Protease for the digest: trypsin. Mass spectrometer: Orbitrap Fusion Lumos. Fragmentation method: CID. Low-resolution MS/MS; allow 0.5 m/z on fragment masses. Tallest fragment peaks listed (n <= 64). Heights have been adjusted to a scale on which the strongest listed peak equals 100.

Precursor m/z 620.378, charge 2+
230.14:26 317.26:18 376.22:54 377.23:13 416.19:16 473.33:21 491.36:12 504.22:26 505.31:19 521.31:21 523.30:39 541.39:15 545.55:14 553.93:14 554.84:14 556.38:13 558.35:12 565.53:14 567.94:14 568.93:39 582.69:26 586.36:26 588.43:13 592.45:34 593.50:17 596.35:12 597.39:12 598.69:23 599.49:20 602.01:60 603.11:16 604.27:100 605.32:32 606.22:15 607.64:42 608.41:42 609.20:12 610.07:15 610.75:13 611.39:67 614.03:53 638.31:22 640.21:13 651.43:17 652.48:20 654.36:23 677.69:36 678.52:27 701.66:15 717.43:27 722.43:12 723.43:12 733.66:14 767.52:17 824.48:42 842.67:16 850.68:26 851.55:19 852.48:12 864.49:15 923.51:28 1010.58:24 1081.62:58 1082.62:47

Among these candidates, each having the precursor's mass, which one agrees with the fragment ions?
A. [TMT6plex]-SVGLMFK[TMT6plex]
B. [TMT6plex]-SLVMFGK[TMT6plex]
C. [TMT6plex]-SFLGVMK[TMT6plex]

A: [TMT6plex]-SVGLMFK[TMT6plex].

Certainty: high, 99%
Ions assigned: 611.39 -> precursor-H2O²⁺, 376.22 -> y1, 824.48 -> y5, 523.30 -> y2, 923.51 -> y6, 717.43 -> b5, 586.36 -> b4, 654.36 -> y3, 473.33 -> b3, 317.26 -> b1, 767.52 -> y4, 416.19 -> b2, 864.49 -> b6, 377.23 -> y1 iso1, 558.35 -> a4